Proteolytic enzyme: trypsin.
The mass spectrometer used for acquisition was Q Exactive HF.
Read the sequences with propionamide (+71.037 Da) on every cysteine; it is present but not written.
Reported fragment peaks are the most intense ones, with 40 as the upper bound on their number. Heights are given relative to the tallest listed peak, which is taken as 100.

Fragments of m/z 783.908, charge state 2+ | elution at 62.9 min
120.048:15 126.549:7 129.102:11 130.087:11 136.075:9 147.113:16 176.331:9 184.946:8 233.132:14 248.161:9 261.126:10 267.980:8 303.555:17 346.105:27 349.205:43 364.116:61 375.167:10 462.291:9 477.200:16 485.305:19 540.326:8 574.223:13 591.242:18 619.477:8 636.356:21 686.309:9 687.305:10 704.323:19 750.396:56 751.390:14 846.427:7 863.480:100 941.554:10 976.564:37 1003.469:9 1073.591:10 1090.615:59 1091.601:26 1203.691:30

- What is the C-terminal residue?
  K (lysine).

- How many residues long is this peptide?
  14 residues in total.

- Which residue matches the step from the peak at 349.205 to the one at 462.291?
  The observed gap, 113.086, agrees with the residue mass of leucine or isoleucine (L/I), 113.084.

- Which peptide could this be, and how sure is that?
  DTM[+15.9949]LNIINSSITTK
Match confidence: confident

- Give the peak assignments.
  147.113,y1
248.161,y2
349.205,y3
462.291,y4
636.356,y6
750.396,y7
863.480,y8
976.564,y9
1090.615,y10
1203.691,y11
364.116,b3
477.200,b4
591.242,b5
704.323,b6
129.102,y1-H2O
130.087,y1-NH3
346.105,b3-H2O
686.309,b6-H2O
687.305,b6-NH3
233.132,int. M[+15.9949]L-CO
261.126,int. M[+15.9949]L
375.167,int. M[+15.9949]LN

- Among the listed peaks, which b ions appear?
  b3, b4, b5 and b6.

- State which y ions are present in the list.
  y1, y2, y3, y4, y6, y7, y8, y9, y10 and y11.